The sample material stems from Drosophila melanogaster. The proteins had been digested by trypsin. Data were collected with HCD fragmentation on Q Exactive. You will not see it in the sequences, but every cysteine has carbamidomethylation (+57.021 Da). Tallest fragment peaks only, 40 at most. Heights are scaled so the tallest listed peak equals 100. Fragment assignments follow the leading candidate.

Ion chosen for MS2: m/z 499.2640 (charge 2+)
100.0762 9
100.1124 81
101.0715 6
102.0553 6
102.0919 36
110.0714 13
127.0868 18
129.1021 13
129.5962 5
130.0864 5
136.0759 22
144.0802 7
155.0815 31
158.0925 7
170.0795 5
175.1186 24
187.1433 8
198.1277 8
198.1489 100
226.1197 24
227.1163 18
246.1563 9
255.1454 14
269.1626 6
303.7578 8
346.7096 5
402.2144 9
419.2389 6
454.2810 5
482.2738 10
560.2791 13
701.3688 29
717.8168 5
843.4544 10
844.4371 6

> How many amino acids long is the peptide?
Residues: 10.

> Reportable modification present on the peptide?
Modifications to report: none.

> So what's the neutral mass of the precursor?
First m/z − 1.00728, then × 2: 996.513 Da.

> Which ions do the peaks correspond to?
127.0868 is a2; 155.0815 is b2; 158.0925 is y1-NH3; 175.1186 is y1; 226.1197 is b3; 402.2144 is y3-NH3; 419.2389 is y3; 701.3688 is y6; 843.4544 is y8

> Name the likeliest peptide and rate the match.
GPAAPANPFR [99%]

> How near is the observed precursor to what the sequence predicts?
theoretical_mz=499.2643; error=-0.7 ppm.

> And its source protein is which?
Vesicular acetylcholine transporter (VAChT, O17444), residues 566 to 575.

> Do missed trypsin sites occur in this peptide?
No missed sites.

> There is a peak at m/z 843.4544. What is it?
That peak, m/z 843.4544, is y8: the last 8 residues (AAPANPFR), charge 1+.